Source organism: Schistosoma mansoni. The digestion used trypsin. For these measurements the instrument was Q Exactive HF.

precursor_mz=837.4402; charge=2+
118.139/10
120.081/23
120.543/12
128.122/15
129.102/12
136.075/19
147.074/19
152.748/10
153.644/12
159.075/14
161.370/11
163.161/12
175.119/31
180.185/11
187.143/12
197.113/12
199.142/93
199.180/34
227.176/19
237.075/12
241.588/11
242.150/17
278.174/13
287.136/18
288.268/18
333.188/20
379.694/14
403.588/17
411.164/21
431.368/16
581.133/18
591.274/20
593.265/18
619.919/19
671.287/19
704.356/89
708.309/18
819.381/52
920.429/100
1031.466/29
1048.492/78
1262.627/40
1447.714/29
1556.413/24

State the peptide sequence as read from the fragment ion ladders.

The precursor m/z of 837.4402 at charge 2+ translates to a neutral mass of 1672.866 Da.

The y-ion series, read from the C-terminus, with a start of 19.018 (water plus a proton):
y1 175.119: +156.101 = R
y3 333.188: +158.069 = a gap (could be A + S, or G + T, in either order)
y5 591.274: +258.086 = perhaps E + E
y6 704.356: +113.082 = L/I
y7 819.381: +115.025 = perhaps D
y8 920.429: +101.048 = T
y9 1048.492: +128.063 = Q
y11 1262.627: +214.135 = a gap (could be L/I + T, in either order)
y13 1447.714: +185.087 = a gap (could be A + N, or G + Q, in either order)
Last y ion to MH+: 226.16 = perhaps L/I + L/I

Putting the steps together: [226.16 Da][185.087 Da][214.135 Da]QT[115.025 Da]L[258.086 Da][158.069 Da]R. This is not a full sequence. Read L as L or I.

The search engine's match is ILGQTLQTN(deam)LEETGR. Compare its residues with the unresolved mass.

- IL: calculated 226.168, observed 226.16
- GQ: calculated 185.080, observed 185.087
- TL: calculated 214.132, observed 214.135
- N(deam): calculated 115.027, observed 115.025
- EE: calculated 258.085, observed 258.086
- TG: calculated 158.069, observed 158.069
Calculated mass 1672.863 Da; observed 1672.866 Da.

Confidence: almost certain, 99%
What each peak is:
y1: 175.119
y3: 333.188
y5: 591.274
y6: 704.356
y7: 819.381
y8: 920.429
y9: 1048.492
y11: 1262.627
y13: 1447.714
b2: 227.176
y9-NH3: 1031.466
a2: 199.180
TG internal: 159.075
LQ internal: 242.150
GQT internal: 287.136